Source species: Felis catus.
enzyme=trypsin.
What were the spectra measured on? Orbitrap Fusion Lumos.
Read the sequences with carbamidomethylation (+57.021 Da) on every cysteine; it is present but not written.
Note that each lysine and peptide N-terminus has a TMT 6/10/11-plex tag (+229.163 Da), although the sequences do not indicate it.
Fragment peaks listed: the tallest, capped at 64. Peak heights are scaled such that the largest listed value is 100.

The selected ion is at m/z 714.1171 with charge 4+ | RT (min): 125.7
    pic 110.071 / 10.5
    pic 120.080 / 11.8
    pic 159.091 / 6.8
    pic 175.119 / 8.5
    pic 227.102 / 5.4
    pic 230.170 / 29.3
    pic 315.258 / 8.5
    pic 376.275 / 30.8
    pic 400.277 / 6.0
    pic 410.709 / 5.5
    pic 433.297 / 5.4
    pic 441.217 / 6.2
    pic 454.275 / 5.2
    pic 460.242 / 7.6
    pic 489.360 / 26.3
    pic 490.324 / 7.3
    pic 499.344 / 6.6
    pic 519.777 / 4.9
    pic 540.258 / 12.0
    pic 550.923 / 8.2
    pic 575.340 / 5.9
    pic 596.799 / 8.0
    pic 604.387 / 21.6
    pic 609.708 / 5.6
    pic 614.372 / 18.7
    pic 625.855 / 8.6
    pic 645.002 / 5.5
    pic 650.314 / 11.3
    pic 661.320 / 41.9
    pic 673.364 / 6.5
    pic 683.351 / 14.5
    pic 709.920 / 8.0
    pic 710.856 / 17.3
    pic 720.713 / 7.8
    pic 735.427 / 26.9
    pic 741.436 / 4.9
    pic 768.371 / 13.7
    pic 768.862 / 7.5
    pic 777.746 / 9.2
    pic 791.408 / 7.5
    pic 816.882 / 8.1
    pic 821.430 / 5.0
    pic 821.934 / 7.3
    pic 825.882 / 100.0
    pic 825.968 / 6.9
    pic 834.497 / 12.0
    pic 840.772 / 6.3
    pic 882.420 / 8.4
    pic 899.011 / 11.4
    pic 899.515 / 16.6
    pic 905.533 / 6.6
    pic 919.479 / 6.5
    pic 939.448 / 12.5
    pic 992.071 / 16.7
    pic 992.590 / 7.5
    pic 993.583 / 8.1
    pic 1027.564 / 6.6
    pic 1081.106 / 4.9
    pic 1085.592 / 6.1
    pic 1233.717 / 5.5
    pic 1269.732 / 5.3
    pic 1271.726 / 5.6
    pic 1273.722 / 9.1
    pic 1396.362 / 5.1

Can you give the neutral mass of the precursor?
It comes to 2852.439 Da, via (m/z − 1.00728) × 4.

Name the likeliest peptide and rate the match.
AGGMHHVCIEVDDINAAVMDLK (very high)

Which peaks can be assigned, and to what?
110.071 is imm. H; 230.170 is cleaved tag; 376.275 is y1; 410.709 is b6(2+); 441.217 is b10(3+); 460.242 is b7(2+); 489.360 is y2; 540.258 is b8(2+); 550.923 is b13(3+); 596.799 is b9(2+); 604.387 is y3; 650.314 is b16(3+); 661.320 is b10(2+); 683.351 is b5; 710.856 is b11(2+); 735.427 is y4; 768.371 is b12(2+); 816.882 is b13-H2O(2+); 825.882 is b13(2+); 834.497 is y5; 882.420 is b14(2+); 905.533 is y6; 919.479 is b7; 939.448 is b15(2+)

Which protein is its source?
VOC domain-containing protein (MCEE, A0ABI7X4Y2), residues 122 to 143.

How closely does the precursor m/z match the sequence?
Referenced to the computed m/z of 714.1170, the error is +0.1 ppm.

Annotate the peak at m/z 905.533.
The ion observed at m/z 905.533 is y6. It represents the last 6 residues (AVMDLK), charge 1+.

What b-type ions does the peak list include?
b5, b6, b7, b8, b9, b10, b11, b12, b13, b14, b15 and b16.